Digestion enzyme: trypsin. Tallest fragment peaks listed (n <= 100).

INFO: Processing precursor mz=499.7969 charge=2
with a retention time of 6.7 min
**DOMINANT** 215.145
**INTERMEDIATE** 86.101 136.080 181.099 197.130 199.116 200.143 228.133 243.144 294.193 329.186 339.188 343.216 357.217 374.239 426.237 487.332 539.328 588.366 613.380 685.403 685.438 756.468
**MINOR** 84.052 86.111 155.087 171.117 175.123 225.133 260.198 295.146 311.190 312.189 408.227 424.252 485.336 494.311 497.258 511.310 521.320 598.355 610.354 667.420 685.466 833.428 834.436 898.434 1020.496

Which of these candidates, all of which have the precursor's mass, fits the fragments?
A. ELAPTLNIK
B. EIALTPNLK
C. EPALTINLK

A, ELAPTLNIK. Matched b and y ion counts: 7 for A, 5 for B and 4 for C.

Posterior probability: 0.99
Peak labels: a(2) (215.145), y(6) (685.438), internal TLN (329.186), internal PTLN (426.237), y(3) (374.239), y(4) (487.332), y(7) (756.468), b(2) (243.144), y(5) (588.366), y(3)-NH3 (357.217), y(6)++ (343.216), internal PTLNI (539.328), y(2) (260.198), b(2)-H2O (225.133), internal PTL (312.189), y(6)-H2O (667.420)